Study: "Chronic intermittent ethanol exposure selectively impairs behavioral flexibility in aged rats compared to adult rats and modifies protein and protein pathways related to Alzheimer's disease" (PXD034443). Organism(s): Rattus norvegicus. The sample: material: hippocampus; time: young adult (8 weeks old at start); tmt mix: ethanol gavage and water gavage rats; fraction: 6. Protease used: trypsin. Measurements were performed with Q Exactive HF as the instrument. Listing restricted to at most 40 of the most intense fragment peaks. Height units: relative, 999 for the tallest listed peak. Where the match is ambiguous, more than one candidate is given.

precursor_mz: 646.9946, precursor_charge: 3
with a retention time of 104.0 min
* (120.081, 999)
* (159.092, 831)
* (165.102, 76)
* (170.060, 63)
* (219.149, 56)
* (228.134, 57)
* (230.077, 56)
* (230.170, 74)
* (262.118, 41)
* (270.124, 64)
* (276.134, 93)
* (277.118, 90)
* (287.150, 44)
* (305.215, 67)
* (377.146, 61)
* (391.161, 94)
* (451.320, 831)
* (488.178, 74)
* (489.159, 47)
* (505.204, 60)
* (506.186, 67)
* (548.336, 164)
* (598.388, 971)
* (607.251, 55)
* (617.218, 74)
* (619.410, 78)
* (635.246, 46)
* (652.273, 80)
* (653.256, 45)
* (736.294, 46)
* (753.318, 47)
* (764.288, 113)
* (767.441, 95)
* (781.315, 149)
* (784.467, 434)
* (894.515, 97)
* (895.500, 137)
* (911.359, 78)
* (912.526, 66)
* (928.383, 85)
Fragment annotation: [(120.081, "F immonium"), (598.388, "y2+"), (159.092, "W immonium"), (451.320, "y1+"), (784.467, "y3+"), (781.315, "b6+"), (895.500, "y4-NH3+"), (764.288, "b6-NH3+"), (894.515, "y4-H2O+"), (767.441, "y3-NH3+"), (391.161, "b3+"), (276.134, "b2+"), (277.118, "internal FE"), (928.383, "b7+"), (652.273, "b5+"), (911.359, "b7-NH3+"), (488.178, "b4-NH3+"), (506.186, "internal DNFE"), (305.215, "tag ion"), (912.526, "y4+"), (377.146, "internal DNF"), (505.204, "b4+"), (228.134, "internal VQ"), (230.077, "internal DN"), (753.318, "a6+"), (635.246, "b5-NH3+"), (262.118, "internal NF")]
ID: FQDNFEFVQWFK(+304.21)
Confidence: 0.99
Molecular formula: C89[13C]7H128N18[15N]2O23 | Precursor error: -0.9 ppm | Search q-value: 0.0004 | Species: Rattus norvegicus | Measured neutral mass: 1937.962 Da